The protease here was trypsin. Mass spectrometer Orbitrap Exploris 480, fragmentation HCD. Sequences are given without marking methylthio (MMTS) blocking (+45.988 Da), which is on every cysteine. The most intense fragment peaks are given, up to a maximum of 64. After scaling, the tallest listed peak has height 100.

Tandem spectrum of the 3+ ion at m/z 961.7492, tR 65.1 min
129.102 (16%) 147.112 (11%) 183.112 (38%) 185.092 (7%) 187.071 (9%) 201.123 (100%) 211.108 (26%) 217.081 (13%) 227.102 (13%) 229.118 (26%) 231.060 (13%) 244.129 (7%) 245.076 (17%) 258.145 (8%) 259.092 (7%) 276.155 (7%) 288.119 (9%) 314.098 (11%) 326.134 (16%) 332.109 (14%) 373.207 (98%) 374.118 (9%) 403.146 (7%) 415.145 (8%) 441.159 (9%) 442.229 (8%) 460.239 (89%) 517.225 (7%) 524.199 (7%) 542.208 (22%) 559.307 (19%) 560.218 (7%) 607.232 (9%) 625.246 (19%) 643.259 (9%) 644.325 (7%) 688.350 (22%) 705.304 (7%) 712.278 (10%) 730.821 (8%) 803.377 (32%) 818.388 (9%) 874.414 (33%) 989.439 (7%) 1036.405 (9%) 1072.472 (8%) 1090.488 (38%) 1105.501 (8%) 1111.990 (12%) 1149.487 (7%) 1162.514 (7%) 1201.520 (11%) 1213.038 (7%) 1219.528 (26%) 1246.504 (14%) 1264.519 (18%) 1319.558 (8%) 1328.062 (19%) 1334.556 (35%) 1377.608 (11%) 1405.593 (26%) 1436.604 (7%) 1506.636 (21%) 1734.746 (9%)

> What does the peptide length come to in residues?
The peptide is 27 residues long.

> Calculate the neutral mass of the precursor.
The m/z less the proton mass (1.00728), all multiplied by 3, is 2882.226 Da.

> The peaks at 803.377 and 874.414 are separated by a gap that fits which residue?
Measured gap 71.037 versus residue mass 71.037: a match to alanine (A).

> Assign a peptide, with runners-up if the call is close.
- EVDDTTSSADKDLTADEESADEVSPEK, probability 99%

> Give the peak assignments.
y(1)-H2O+ at 129.102; y(1)+ at 147.112; SP internal at 185.092; AD internal at 187.071; a(2)+ at 201.123; b(2)-H2O+ at 211.108; DT internal at 217.081; PE internal at 227.102; b(2)+ at 229.118; DD internal at 231.060; DK internal at 244.129; DE internal at 245.076; y(2)-H2O+ at 258.145; EE internal at 259.092; y(2)+ at 276.155; TAD internal at 288.119; DDT-H2O internal at 314.098; b(3)-H2O+ at 326.134; DDT internal at 332.109; y(3)+ at 373.207; DEE internal at 374.118; ESAD internal at 403.146; b(4)-H2O+ at 441.159; y(4)-H2O+ at 442.229; y(4)+ at 460.239; b(5)-H2O+ at 542.208; y(5)+ at 559.307; b(5)+ at 560.218; b(6)-H2O+ at 643.259; y(6)+ at 688.350; b(14)-H2O++ at 730.821; y(7)+ at 803.377; y(8)+ at 874.414; y(18)++ at 989.439; y(10)-H2O+ at 1072.472; y(10)+ at 1090.488; y(21)++ at 1111.990; b(11)+ at 1149.487; y(22)++ at 1162.514; y(11)-H2O+ at 1201.520; y(23)++ at 1213.038; y(11)+ at 1219.528; b(12)-H2O+ at 1246.504; b(12)+ at 1264.519; y(25)-NH3++ at 1319.558; y(25)++ at 1328.062; y(12)+ at 1334.556; b(13)+ at 1377.608; y(13)+ at 1405.593; y(14)+ at 1506.636; y(16)+ at 1734.746

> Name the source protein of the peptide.
Uncharacterized protein (MARPO_0081s0068, A0A2R6WKH0), residues 4056 to 4082.